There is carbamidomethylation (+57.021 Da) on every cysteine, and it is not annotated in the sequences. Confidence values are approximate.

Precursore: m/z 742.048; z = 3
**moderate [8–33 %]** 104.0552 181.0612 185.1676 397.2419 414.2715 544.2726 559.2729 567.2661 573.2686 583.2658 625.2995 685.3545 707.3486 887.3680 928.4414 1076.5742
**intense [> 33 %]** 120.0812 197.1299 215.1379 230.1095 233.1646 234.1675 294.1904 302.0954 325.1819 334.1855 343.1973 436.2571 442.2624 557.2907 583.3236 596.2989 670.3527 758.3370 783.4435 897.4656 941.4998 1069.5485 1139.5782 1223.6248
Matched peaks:
m/z 670.3527: y6
m/z 343.1973: b3
m/z 1139.5782: y10
m/z 325.1819: b3-H2O
m/z 215.1379: b2
m/z 897.4656: y8
m/z 783.4435: y7
m/z 436.2571: y4
m/z 583.3236: y5
m/z 120.0812: imm F
m/z 197.1299: b2-H2O
m/z 442.2624: b4
m/z 1223.6248: y11-NH3
m/z 414.2715: a4
Rank 1: LTQVIENWTNQNLSFAAFK
Probability correct: 99%
Mods: none
Molecular formula: C102H154N26O30
Intensity explained: 48%
Bond coverage: 9 of 18
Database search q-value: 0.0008
Residues whose order the peaks leave open: L1-T2, I5-T9, N10-Q11, A16-K19

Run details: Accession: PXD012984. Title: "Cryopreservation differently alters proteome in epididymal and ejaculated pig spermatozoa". The sample was prepared from Sus scrofa domesticus. Conditions of this sample: material: spermatozoa. Proteins were digested with trypsin. Analysis was carried out on TripleTOF 5600.